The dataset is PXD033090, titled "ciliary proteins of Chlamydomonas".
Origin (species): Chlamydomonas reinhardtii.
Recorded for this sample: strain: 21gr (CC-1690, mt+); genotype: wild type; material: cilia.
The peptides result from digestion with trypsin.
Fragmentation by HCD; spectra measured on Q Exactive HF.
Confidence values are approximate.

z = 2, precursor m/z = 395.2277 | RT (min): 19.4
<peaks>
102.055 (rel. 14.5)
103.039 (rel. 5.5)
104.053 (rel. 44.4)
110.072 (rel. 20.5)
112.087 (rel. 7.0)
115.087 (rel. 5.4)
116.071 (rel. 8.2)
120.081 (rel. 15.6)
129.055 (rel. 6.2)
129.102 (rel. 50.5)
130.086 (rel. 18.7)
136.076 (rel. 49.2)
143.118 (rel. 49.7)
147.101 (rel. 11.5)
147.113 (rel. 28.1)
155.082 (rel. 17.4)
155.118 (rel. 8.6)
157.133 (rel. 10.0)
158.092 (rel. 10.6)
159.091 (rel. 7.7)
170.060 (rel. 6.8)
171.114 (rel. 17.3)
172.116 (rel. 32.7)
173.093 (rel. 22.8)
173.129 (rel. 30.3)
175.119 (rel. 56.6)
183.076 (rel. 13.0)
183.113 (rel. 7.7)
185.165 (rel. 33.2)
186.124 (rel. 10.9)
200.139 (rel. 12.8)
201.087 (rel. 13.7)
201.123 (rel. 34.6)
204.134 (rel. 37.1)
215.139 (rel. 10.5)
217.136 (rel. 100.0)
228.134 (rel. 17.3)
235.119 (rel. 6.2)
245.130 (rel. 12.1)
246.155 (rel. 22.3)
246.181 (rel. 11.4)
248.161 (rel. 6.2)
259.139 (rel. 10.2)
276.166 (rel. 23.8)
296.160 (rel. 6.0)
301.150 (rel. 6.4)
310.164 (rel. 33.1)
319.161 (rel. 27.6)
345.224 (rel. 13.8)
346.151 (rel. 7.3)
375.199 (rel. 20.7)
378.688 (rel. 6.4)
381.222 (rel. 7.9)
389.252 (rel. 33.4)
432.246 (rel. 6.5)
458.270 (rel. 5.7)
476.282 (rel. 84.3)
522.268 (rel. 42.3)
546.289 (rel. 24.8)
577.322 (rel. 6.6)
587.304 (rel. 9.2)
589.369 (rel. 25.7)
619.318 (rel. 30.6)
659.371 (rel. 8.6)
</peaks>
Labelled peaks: 175.119 (y1 +R), 276.166 (y2 +T), 389.252 (y3 +L), 476.282 (y4 +S), 589.369 (y5 +L), 201.087 (b2 +EA), 158.092 (y1-NH3), 259.139 (y2-NH3), 458.270 (y4-H2O), 183.076 (b2-H2O), 296.160 (b3-H2O), 102.055 (a1), 173.093 (a2), 112.087 (immonium R-NH3)
Best candidate: EALSLTR
Conf.: 98%
Other candidates: none in contention
Modifications: none
Chemical formula: C33H60N10O12
Matched intensity: 24%
Protein: Uncharacterized protein (CHLRE_01g040600v5, A0A2K3E7E5)
Protein's organism: Chlamydomonas reinhardtii
Order not fixed by the main ion series: E1-A2